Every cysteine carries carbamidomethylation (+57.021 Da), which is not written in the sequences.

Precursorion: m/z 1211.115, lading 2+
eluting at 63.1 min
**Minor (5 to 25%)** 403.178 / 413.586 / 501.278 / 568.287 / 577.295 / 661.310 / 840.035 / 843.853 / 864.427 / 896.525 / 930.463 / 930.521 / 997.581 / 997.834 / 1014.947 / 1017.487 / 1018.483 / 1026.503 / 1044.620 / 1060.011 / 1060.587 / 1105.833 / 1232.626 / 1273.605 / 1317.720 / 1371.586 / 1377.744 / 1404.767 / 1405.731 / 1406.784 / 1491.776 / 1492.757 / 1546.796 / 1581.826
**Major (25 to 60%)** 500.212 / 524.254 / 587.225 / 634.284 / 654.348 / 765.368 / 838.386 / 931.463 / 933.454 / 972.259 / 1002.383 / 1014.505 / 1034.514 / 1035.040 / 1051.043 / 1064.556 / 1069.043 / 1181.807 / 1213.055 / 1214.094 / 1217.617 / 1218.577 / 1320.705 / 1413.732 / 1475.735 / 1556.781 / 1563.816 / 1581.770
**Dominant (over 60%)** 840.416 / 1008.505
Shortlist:
  ILDPNTGEPAPVLSSPPPADVSTF: 0.90
Modifications: none; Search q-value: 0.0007; Organism: Homo sapiens; Observed mass: 2420.215 Da; Termini: one end was not made by the enzyme
Peak annotations: 840.416 -> b8 | 1008.505 -> b10 | 1217.617 -> y12 | 654.348 -> b6 | 1413.732 -> y14 | 1563.816 -> y16-18 | 1317.720 -> b13 | 1491.776 -> b15 | 1581.826 -> y16 | 930.463 -> y9 | 1017.487 -> y10

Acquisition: Biological source: Homo sapiens. The sample: strain: FreeStyle 293-F; material: cells; treatment: biotinylated GCGR antagonist; dose: 1 µM; time: 10 min. Proteolytic enzyme: trypsin.